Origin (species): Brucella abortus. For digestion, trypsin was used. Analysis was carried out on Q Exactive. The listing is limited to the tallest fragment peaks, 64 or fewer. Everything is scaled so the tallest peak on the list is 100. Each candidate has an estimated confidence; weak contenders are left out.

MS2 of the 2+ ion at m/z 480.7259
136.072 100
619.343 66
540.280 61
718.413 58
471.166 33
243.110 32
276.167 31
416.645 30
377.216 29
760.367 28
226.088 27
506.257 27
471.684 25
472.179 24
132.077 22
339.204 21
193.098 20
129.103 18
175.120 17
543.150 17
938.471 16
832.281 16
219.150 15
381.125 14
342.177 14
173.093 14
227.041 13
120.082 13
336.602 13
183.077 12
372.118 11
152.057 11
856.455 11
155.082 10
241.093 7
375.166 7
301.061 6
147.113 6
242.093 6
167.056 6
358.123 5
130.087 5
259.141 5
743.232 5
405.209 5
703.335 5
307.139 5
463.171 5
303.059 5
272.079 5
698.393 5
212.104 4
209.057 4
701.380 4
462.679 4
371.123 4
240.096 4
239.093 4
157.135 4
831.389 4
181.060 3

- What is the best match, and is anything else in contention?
  EAGYYTTR
Assignment confidence: almost certain, 99%
Other possibilities: n/a

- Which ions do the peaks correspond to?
  540.280 y4, 276.167 y2, 377.216 y3, 760.367 y6, 175.120 y1, 173.093 a2, 183.077 b2-18, 259.141 y2-17, 240.096 b3-18

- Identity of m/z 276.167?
  m/z 276.167 is identified as y2, representing the last 2 residues (TR), charge 1+.